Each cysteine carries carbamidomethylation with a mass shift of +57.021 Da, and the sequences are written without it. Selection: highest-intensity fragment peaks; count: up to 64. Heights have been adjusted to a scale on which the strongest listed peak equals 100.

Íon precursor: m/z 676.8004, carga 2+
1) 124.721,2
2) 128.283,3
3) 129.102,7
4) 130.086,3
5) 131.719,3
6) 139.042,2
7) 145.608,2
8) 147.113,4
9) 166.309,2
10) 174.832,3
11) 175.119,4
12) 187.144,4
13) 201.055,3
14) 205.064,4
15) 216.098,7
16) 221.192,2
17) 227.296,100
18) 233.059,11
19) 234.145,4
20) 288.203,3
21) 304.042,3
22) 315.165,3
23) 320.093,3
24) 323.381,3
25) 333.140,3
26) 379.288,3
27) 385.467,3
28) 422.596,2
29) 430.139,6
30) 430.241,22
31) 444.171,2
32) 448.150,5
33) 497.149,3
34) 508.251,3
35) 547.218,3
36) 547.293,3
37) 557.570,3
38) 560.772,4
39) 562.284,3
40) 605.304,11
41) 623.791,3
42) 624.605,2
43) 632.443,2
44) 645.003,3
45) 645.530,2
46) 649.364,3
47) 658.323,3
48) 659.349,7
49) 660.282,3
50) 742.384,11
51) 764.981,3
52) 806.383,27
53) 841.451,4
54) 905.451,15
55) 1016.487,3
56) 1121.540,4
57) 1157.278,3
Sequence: no confident match
Observed mass: 1351.586 Da

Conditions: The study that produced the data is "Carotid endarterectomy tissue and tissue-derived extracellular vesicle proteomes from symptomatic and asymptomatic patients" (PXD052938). Source species: Homo sapiens. Protease: trypsin. Data were collected with HCD fragmentation on Orbitrap Exploris 480.